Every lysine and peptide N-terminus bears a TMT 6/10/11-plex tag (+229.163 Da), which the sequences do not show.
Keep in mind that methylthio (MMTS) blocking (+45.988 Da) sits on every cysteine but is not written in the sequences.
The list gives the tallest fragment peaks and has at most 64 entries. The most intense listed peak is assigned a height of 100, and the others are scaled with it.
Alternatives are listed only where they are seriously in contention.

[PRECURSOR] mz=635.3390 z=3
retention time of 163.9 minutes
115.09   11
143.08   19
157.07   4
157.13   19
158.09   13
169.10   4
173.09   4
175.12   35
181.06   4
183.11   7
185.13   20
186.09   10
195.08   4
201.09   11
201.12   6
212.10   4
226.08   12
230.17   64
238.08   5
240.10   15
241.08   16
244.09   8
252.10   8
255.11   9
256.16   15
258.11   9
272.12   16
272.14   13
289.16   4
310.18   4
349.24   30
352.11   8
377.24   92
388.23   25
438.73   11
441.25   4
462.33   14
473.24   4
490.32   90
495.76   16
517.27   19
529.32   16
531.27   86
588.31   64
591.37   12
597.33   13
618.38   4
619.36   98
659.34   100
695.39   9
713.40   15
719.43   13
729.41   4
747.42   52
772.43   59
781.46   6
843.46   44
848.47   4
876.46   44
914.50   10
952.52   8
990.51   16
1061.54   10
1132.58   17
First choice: FLEQQ[+0.9840]NAALAAEVNR
Confidence: high, 99%
Alternative assignments: n/a
PTMs: deamidation on Q5; Formula: C80[13C]4H135N22[15N]O27; Calculated mass: 1903.0002 Da; Measured neutral mass: 1902.995 Da
Interpreted peaks:
| m/z | ion |
|---|---|
| 659.34 | y6 |
| 619.36 | b3 |
| 377.24 | b1 |
| 490.32 | b2 |
| 230.17 | whole tag |
| 588.31 | y5 |
| 772.43 | y7 |
| 747.42 | b4 |
| 876.46 | b5 |
| 843.46 | y8 |
| 175.12 | y1 |
| 349.24 | a1 |
| 388.23 | y3 |
| 185.13 | int(AL) |
| 143.08 | int(AA) |
| 517.27 | y4 |
| 157.13 | int(AL-CO) |
| 1132.58 | b8 |
| 272.12 | int(AAE) |
| 990.51 | b6 |
| 256.16 | int(AAL) |
| 240.10 | int(EQ-H2O) |
| 462.33 | a2 |
| 719.43 | a4 |
| 158.09 | y1-NH3 |
| 272.14 | y2-NH3 |
| 591.37 | a3 |
| 201.09 | int(AE) |
| 115.09 | int(AA-CO) |
| 1061.54 | b7 |
| 914.50 | y9 |
| 186.09 | int(NA) |
| 258.11 | int(EQ) |
| 244.09 | int(Q[+0.9840]N) |
| 289.16 | y2 |
| 729.41 | b4-H2O |
| 173.09 | int(AE-CO) |
| 848.47 | a5 |

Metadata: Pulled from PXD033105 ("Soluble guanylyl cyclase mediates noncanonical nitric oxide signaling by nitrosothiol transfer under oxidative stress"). Species in the dataset: Mus musculus and Rattus norvegicus. Digest: trypsin. Note that the instrument was Q Exactive HF.